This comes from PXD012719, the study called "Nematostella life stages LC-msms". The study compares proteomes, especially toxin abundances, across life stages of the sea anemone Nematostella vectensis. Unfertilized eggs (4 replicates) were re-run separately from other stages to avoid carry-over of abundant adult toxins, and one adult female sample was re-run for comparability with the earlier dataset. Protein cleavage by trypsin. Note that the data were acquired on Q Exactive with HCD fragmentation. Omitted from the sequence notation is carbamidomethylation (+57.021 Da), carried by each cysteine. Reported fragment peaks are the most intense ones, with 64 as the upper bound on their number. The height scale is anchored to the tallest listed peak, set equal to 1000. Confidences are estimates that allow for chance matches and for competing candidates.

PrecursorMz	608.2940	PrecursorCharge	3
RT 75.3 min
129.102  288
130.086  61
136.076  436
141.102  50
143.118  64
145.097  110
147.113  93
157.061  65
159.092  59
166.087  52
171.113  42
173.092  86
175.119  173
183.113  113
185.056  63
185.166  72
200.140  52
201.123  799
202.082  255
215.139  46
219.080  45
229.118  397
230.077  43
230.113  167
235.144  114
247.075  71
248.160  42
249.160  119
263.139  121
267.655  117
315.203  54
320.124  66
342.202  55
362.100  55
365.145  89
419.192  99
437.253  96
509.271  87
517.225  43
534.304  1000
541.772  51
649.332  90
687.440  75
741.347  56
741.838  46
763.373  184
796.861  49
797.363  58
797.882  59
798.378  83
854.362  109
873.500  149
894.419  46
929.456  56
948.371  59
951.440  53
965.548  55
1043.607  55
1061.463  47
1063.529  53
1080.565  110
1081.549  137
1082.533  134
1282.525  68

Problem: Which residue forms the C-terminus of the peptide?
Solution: The residue is arginine (R).

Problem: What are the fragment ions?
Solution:
534.304 y4+
201.123 a2+
136.076 imm Y
229.118 b2+
202.082 internal-ND-CO
763.373 y6+
175.119 y1+
263.139 internal-YV
267.655 y4++
235.144 internal-YV-CO
437.253 y3+
649.332 y5+
798.378 y14++ 13C
1282.525 y11+
797.882 y14++
741.347 y13++
929.456 b9+
342.202 b3+
951.440 y8+
200.140 internal-AK
894.419 y7+
230.077 internal-ND

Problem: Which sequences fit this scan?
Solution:
#1 DLLAKDESGMNDPYVR	very strong, 99%

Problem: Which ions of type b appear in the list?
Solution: b2, b3 and b9.

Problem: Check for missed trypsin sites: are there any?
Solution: Number missed: 1, directly after K5.